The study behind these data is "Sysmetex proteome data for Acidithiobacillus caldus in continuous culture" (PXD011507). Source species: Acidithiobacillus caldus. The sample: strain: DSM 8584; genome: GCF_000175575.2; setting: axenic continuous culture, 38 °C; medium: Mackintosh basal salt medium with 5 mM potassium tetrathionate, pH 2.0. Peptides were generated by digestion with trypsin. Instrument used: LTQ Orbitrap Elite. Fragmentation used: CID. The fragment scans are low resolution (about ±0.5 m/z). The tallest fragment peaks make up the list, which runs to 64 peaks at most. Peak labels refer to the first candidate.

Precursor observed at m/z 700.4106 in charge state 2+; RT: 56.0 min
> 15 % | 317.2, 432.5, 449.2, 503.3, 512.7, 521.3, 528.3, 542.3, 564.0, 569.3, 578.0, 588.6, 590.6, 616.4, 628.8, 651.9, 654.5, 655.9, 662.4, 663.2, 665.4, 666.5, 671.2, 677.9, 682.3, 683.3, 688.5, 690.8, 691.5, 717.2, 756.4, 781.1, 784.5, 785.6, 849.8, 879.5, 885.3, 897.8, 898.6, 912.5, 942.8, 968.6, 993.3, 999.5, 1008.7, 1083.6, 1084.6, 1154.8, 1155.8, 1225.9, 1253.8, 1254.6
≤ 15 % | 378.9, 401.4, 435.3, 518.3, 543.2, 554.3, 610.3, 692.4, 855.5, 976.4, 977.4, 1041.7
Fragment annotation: 317.2 [y3]; 401.4 [b3]; 432.5 [y4]; 503.3 [y5]; 542.3 [b10(2+)]; 616.4 [y6]; 654.5 [b6-NH3]; 671.2 [b6]; 691.5 [p-H2O(2+)]; 784.5 [b7]; 785.6 [b7 M+1]; 879.5 [b8-H2O]; 897.8 [b8]; 898.6 [b8 M+1]; 942.8 [y9]; 968.6 [b9]; 999.5 [y10]; 1083.6 [b10]; 1084.6 [b10 M+1]; 1154.8 [b11]; 1253.8 [b12]; 1254.6 [b12 M+1]
Ranking:
* MLRGVNILADAVK: 0.99
Chemical formula: C61H110N18O17S
Monoisotopic mass: 1398.8017 Da
Backbone bonds with an ion: 9 of 12
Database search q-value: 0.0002
Organism: Acidithiobacillus caldus
Precursor neutral mass: 1398.807 Da